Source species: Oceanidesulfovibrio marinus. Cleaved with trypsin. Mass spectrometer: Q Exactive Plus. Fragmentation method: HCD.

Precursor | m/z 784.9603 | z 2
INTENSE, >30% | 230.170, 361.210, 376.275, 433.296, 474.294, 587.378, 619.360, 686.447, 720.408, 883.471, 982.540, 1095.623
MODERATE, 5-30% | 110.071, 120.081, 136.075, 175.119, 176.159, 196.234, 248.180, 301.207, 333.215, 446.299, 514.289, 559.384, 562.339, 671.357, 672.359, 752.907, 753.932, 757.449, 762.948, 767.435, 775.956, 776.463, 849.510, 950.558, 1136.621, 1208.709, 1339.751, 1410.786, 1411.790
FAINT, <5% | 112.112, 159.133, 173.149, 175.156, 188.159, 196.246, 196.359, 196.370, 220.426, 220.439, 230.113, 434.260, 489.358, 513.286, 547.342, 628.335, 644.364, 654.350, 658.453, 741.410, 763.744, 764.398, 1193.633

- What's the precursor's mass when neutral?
  1567.906 Da, from (m/z − 1.00728) × 2.

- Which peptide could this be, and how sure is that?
  [+229.1629]-MIIVYTGEGK[+229.1629]
Match probability: 0.99

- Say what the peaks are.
  cleaved tag (230.170); b(2) (474.294); b(3) (587.378); b(1) (361.210); b(4) (686.447); y(6) (883.471); y(2) (433.296); y(7) (982.540); y(5) (720.408); y(4) (619.360); y(8) (1095.623); y(1) (376.275); a(1) (333.215); y(9) (1208.709); b(5) (849.510); a(2) (446.299); precursor-H2O²⁺ M+1 (776.463); precursor-H2O²⁺ (775.956); b(6) (950.558); b(8) (1136.621); y(3) (562.339); a(3) (559.384); Y immonium (136.075); b(9) (1193.633); a(4) (658.453)

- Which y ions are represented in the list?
  y1, y2, y3, y4, y5, y6, y7, y8 and y9.

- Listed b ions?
  b1, b2, b3, b4, b5, b6, b8 and b9.

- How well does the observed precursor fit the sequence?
  The calculated m/z equals 784.9597; accordingly, the error equals +0.7 ppm.

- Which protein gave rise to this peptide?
  corrinoid adenosyltransferase (DQK91_18305, A0A6P1ZF57), residues 1 to 10.